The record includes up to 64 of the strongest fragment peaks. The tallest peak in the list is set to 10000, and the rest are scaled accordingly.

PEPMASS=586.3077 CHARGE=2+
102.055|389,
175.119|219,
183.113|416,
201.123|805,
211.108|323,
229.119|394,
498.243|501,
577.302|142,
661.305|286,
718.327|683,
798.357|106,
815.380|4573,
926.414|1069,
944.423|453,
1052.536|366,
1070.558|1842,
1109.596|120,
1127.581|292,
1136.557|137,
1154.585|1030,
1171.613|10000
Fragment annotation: 102.055 -> y1-H2O, 577.302 -> parent-H2O^2, 1052.536 -> b9, 1171.613 -> parent
Matches:
1) RSYVTTSTRT, 0.60
Likely co-fragmented peptide: EVEPGYGHER/2 at m/z 586.77, with 175.119 -> y1, 229.119 -> b2, 498.243 -> y4, 661.305 -> y5, 718.327 -> y6, 815.380 -> y7, 944.423 -> y8

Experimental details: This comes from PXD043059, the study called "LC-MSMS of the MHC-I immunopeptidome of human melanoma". The sample material stems from Homo sapiens. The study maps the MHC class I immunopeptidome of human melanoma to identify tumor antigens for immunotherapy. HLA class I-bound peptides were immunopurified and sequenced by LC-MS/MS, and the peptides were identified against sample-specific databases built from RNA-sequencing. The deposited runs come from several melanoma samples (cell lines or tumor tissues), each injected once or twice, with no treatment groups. Sample conditions: extract: MHC class I immunoprecipitated peptides. Keep in mind that nobody digested this sample with a protease before measuring it. The mass spectrometer used for acquisition was orbitrap.